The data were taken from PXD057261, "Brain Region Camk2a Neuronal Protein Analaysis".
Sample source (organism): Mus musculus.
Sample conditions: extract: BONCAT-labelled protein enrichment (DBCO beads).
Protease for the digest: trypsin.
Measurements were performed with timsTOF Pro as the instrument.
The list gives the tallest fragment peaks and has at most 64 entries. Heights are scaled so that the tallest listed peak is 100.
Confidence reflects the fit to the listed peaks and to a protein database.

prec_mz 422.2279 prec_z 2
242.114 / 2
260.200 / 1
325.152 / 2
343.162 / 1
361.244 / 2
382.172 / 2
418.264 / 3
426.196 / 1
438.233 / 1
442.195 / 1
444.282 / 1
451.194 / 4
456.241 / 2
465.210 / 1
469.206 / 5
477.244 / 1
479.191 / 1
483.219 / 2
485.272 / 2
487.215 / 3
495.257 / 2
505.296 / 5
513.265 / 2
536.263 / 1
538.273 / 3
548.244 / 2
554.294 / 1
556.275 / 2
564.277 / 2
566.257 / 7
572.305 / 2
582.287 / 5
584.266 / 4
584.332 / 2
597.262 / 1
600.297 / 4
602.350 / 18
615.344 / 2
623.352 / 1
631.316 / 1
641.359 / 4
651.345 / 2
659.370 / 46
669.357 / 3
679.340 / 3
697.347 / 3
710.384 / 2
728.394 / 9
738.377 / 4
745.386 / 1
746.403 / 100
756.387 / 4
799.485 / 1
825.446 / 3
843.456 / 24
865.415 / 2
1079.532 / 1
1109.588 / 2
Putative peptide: PSGPSGTLK
Conf.: highly likely, 90%
Molecular formula: C36H62N10O13
Intensity explained: 77%
Protein: Fascin (Fscn1, Q61553)
Location: 233-241
Taxon: Mus musculus
Precursor neutral mass: 842.441 Da
Ions assigned: 260.200 (y2); 361.244 (y3); 418.264 (y4); 505.296 (y5); 602.350 (y6); 659.370 (y7); 746.403 (y8); 242.114 (b3); 426.196 (b5); 483.219 (b6); 584.266 (b7); 697.347 (b8); 584.332 (y6-H2O); 641.359 (y7-H2O); 728.394 (y8-H2O); 465.210 (b6-H2O); 566.257 (b7-H2O); 679.340 (b8-H2O); 556.275 (a7); 669.357 (a8); 843.456 (p); 343.162 (int. PSGT); 456.241 (int. PSGTL)